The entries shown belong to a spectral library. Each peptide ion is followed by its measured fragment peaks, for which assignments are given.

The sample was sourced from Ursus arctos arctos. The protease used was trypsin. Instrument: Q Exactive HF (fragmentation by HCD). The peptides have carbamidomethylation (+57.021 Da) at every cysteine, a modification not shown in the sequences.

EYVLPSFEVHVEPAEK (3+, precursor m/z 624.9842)
129.102	19	y1-H2O+
130.086	14	y1-NH3+
136.076	28	imm Y
147.113	20	y1+
157.097	14	internal PS-CO
167.081	9	internal PS-H2O
169.097	7	internal PA
185.092	19	internal PS
185.165	15	?
202.086	9	?
207.113	8	internal SF-CO
235.107	6	internal SF
237.135	10	internal VH
240.134	6	?
247.108	36	?
258.145	16	y2-H2O+
265.118	100	a2+
275.103	19	b2-H2O+
276.155	14	y2+
277.119	8	internal FE
293.113	65	b2+
298.140	13	internal EPA
314.150	12	internal PSF-H2O
332.159	8	internal PSF
346.177	24	?
347.192	8	y3+
348.165	8	internal EVH-H2O
364.149	8	internal SFE
366.177	12	internal EVH
374.172	33	b3-H2O+
392.181	20	b3+
405.211	9	y7++
433.207	7	?
444.245	84	y4+
454.746	8	y8++
456.898	14	?
461.203	38	internal PSFE
463.221	7	internal SFEV
465.246	9	internal EVHV
511.750	7	?
532.276	7	?
555.277	18	y5-H2O+
560.270	20	internal PSFEV
573.288	24	y5+
592.802	18	y10++
636.317	29	y11++
669.336	8	?
672.357	33	y6+
675.839	7	y12-H2O++
684.844	96	y12++
697.330	25	internal PSFEVH
699.350	7	?
741.378	15	y13++
796.401	20	?
809.415	64	y7+
828.385	13	?
908.483	29	y8+
925.441	35	?
1037.526	18	y9+
1093.536	7	?
1184.591	12	y10+
1222.577	10	?
1271.623	18	y11+
1368.675	12	y12+
Match confidence: confident

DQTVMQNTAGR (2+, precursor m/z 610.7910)
86.097	8	?
88.040	9	a1+
101.072	7	imm Q
104.054	4	imm M
110.072	7	?
129.066	6	internal AG
129.103	15	?
130.086	6	?
133.043	3	?
133.061	32	?
147.113	9	?
159.077	4	?
167.056	4	?
173.129	13	internal TV-CO
175.119	10	y1+
181.061	3	?
187.072	4	?
201.124	5	internal TV
209.056	5	?
210.041	4	?
216.099	10	a2+
226.082	12	b2-H2O+
227.067	15	b2-NH3+
232.141	7	y2+
239.095	12	?
244.094	52	b2+
258.145	4	?
266.078	4	?
285.011	5	?
299.062	9	?
302.197	5	?
302.234	5	?
303.178	6	y3+
309.120	4	?
310.105	9	?
327.131	60	b3-H2O+
332.193	6	?
345.142	14	b3+
355.071	33	?
381.177	6	?
398.205	4	?
404.226	11	y4+
409.175	5	?
415.039	5	?
426.199	19	b4-H2O+
480.250	4	?
501.243	5	y5-NH3+
517.274	4	?
518.273	29	y5+
518.362	4	?
528.246	4	?
601.787	5	precursor-H2O++
628.319	6	y6-H2O+
629.301	9	y6-NH3+
646.329	34	y6+
720.401	4	?
746.309	16	?
760.345	7	y7-NH3+
777.370	100	y7+
809.409	5	?
859.406	4	y8-NH3+
876.439	41	y8+
933.457	4	?
977.488	48	y9+
Match confidence: confident

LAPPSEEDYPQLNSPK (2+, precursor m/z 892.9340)
126.055	1	?
129.102	5	y1-H2O+
136.076	2	imm Y
147.113	3	y1+
175.120	1	?
185.092	1	internal PS
185.128	1	b2+
207.113	1	?
226.119	2	internal PQ
226.155	3	y2-H2O+
235.107	2	?
244.166	13	y2+
282.147	2	internal PPS
301.187	1	?
302.195	1	?
331.197	6	y3+
411.187	3	internal PPSE
420.221	3	?
443.176	1	internal PSEE
445.241	4	y4+
477.231	1	?
533.307	1	?
540.221	3	?
558.209	2	?
558.318	2	y5+
634.352	3	?
637.243	1	?
655.255	9	internal PPSEED
679.301	1	?
707.320	2	?
721.259	1	?
747.448	2	?
752.351	10	y13++
757.457	4	?
766.418	1	?
783.439	14	y7+
790.321	2	?
791.874	7	y14-H2O++
792.371	8	y14-NH3++
800.878	100	y14++
818.318	6	?
828.423	1	?
848.489	4	?
875.416	1	?
919.520	3	?
946.504	10	y8+
1020.570	3	?
1043.431	4	?
1044.452	2	?
1061.529	5	y9+
1134.611	2	?
1156.512	3	?
1190.571	4	y10+
1191.622	6	?
1270.561	2	?
1278.667	5	?
1319.613	3	y11+
1339.574	1	?
1340.582	2	?
1357.595	2	?
1392.727	2	?
1393.712	1	?
1406.646	6	y12+
1503.696	9	y13+
Match confidence: probable

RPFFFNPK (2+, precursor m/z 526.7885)
84.045	3	?
84.081	47	imm K-NH3
86.097	14	?
87.056	18	imm N
101.108	8	imm K
110.072	7	?
112.087	8	imm R-NH3
115.087	3	?
120.081	30	imm F
129.102	46	y1-H2O+
130.087	8	y1-NH3+
136.076	4	?
140.071	3	?
147.113	30	y1+
157.109	15	?
201.124	3	?
209.128	4	?
209.613	3	?
217.134	3	internal PF-CO
226.155	34	y2-H2O+
227.136	3	y2-NH3+
237.135	3	b2-NH3+
244.166	100	y2+
245.129	5	internal PF
254.162	6	b2+
262.118	4	internal FN
296.161	13	?
306.145	4	?
313.187	6	?
341.181	8	y3-NH3+
358.209	6	y3+
392.196	5	internal PFF
401.230	8	b3+
448.735	3	y7++
497.262	4	?
504.278	7	?
509.271	3	?
518.276	12	precursor-NH3++
520.305	9	a4+
548.298	27	b4+
617.333	4	?
636.311	3	?
650.345	6	?
652.345	3	y5+
653.333	3	?
667.372	24	a5+
678.336	3	b5-NH3+
679.367	3	?
694.385	3	?
695.367	41	b5+
712.392	11	?
738.408	3	?
747.367	4	?
750.364	4	internal PFFFNP
764.389	18	?
781.414	32	a6+
791.400	6	b6-H2O+
792.384	17	b6-NH3+
809.410	87	b6+
896.463	6	y7+
910.495	6	?
923.488	4	?
924.477	7	?
938.490	7	?
Match confidence: confident

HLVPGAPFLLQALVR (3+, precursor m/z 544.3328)
120.081	10	imm F
129.102	15	?
133.086	10	?
136.076	8	?
157.134	3	?
158.092	5	y1-NH3+
159.092	5	?
175.119	32	y1+
177.112	3	?
196.109	5	?
199.181	7	internal LL-CO
209.416	6	?
217.134	28	internal PF-CO
223.155	8	a2+
226.118	11	internal PGA
227.176	3	internal LL
242.151	7	internal LQ
245.128	21	internal PF
251.068	4	?
251.150	30	b2+
257.161	6	y2-NH3+
274.188	13	y2+
284.683	8	?
288.169	4	b6++
302.217	3	?
313.187	10	internal LQA
332.207	31	b3-H2O+
336.694	22	b7++
339.202	4	?
350.219	34	b3+
358.212	11	internal PFL
363.177	4	?
370.245	3	y3-NH3+
376.234	4	?
387.272	14	y3+
442.244	5	?
448.265	4	?
458.309	45	y4+
470.238	10	internal PGAPF
476.261	14	?
504.294	12	b5+
546.312	4	?
547.336	9	a6+
555.326	4	?
557.319	3	b6-H2O+
568.360	7	?
569.342	14	y5-NH3+
575.330	100	b6+
581.828	11	?
583.324	5	internal PGAPFL
586.367	79	y5+
638.371	25	?
682.420	3	y6-NH3+
694.914	13	?
699.451	83	y6+
720.383	5	?
791.454	6	a8+
812.535	47	y7+
819.452	46	b8+
932.537	15	b9+
959.606	23	y8+
1045.624	3	b10+
1056.658	6	y9+
1057.648	3	?
Match confidence: confident

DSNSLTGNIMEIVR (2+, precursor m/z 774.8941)
114.723	3	?
157.061	4	?
173.129	4	internal SL-CO
174.088	3	internal SN-CO
175.072	6	a2+
175.120	18	y1+
184.072	8	internal SN-H2O
185.057	3	b2-H2O+
201.124	3	internal SL
202.083	13	internal SN
203.067	10	b2+
215.140	2	internal LT
257.162	3	y2-NH3+
271.104	4	?
271.131	2	?
273.120	2	internal TGN
274.188	10	y2+
281.086	2	?
289.115	4	a3+
297.156	2	internal NSL-H2O
298.140	3	?
299.099	8	b3-H2O+
315.167	2	internal NSL
317.110	8	b3+
357.179	3	?
359.121	6	?
367.162	4	?
368.120	7	?
369.110	2	?
385.173	4	?
386.132	33	b4-H2O+
387.272	13	y3+
404.142	18	b4+
436.182	2	?
454.194	8	?
471.222	5	?
472.206	8	?
481.207	3	?
489.232	3	a5+
499.217	6	b5-H2O+
500.213	2	?
516.316	11	y4+
517.232	2	b5+
583.238	2	?
601.250	2	b6-NH3+
618.276	2	b6+
647.358	25	y5+
760.443	13	y6+
793.424	3	?
874.485	12	y7+
901.524	3	?
908.452	2	?
914.482	3	y8-NH3+
931.507	60	y8+
979.488	3	?
988.529	4	?
1014.545	3	y9-H2O+
1015.536	5	y9-NH3+
1032.554	100	y9+
1092.574	2	?
1127.641	2	?
1128.628	2	?
1145.640	21	y10+
1232.671	12	y11+
Match confidence: confident